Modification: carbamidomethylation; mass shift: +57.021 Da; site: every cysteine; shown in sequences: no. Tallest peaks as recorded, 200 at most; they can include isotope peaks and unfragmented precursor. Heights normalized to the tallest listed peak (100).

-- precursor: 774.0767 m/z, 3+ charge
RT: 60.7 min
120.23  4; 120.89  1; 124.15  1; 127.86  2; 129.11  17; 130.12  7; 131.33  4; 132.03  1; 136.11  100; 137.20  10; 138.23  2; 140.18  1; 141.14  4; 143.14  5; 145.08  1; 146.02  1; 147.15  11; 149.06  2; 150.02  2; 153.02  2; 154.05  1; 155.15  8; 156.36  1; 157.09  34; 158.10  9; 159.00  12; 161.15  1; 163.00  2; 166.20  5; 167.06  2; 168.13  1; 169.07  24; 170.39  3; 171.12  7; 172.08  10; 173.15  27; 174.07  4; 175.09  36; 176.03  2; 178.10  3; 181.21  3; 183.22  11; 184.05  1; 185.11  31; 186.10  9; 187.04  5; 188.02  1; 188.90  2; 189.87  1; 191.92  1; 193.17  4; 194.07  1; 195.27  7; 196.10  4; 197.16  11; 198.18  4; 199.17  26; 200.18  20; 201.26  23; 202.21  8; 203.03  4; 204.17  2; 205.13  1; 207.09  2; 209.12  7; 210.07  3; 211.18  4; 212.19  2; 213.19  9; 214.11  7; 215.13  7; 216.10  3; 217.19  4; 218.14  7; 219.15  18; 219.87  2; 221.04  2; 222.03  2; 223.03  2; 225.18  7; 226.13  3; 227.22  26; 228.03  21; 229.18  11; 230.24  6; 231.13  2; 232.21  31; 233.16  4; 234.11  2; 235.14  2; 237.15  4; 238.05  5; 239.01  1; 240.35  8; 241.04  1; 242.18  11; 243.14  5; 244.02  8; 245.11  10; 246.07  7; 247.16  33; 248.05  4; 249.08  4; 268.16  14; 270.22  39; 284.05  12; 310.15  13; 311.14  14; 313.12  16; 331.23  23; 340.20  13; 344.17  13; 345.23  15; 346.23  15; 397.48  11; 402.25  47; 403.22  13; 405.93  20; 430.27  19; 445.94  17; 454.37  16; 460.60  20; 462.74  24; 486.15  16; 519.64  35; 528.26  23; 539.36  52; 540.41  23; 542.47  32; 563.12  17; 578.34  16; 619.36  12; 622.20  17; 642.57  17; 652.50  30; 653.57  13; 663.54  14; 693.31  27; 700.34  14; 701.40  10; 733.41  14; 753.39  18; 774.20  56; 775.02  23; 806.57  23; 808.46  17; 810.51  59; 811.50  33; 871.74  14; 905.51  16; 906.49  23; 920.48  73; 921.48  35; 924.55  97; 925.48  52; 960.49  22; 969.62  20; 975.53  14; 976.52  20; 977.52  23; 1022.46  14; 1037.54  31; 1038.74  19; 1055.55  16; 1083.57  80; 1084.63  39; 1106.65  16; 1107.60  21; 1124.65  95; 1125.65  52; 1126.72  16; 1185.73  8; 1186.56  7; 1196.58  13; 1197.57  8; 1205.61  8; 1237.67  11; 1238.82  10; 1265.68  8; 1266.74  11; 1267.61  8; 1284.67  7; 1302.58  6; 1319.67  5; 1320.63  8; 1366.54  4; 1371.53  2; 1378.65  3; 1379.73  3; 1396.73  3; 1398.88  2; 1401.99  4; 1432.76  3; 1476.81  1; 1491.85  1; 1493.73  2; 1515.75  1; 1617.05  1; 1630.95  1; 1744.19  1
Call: ALQAGHDINYISLNGTLHAVGR (confidence 99%)
Modifications: none; Chemical formula: C101H162N32O31; Precursor error: -0.0 ppm; Matched intensity: 52%; Bonds covered: 16 of 21; Protein match: Alpha-methylacyl-CoA racemase (MSMEI_5050, I7GEX0); Protein positions: 124-145; Species: Mycolicibacterium smegmatis
Assignments: Imm-Y at 136.11, a2 or y1-H2O at 157.09, y3(2+) at 166.20, y1 at 175.09, b2 at 185.11, y2 at 232.21, y5(2+) at 270.22, y3 at 331.23, y4 at 402.25, y4 isotope at 403.22, y8(2+) at 405.93, y9(2+) at 462.74, y5 at 539.36, y5 isotope at 540.41, b10(2+) at 542.47, y11(2+) at 563.12, b6 at 578.34, y12(2+) at 619.36, b12(2+) at 642.57, y6 at 652.50, y6 isotope at 653.57, b7 at 693.31, y7 at 753.39, y8 at 810.51, y8 isotope at 811.50, y9-H2O at 906.49, b9 at 920.48, b9 isotope at 921.48, y9 at 924.55, y9 isotope at 925.48, y10 at 1037.54, y10 isotope at 1038.74, a10 at 1055.55, b10 at 1083.57, b10 isotope at 1084.63, y11-H2O at 1106.65, y11-NH3 at 1107.60, y11 at 1124.65, y11 isotope at 1125.65, b11 at 1196.58, b11 isotope at 1197.57, y12 at 1237.67, y12 isotope at 1238.82, b12-H2O at 1265.68, b13 at 1396.73

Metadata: The sample was prepared from Mycolicibacterium smegmatis. Sample conditions: material: whole cells; medium: Middlebrook 7H9; time: mid-exponential phase (OD600 0.8); genotype: wild type. Digested with trypsin. The instrument used was Orbitrap Fusion. Fragment m/z values are accurate only to about 0.5.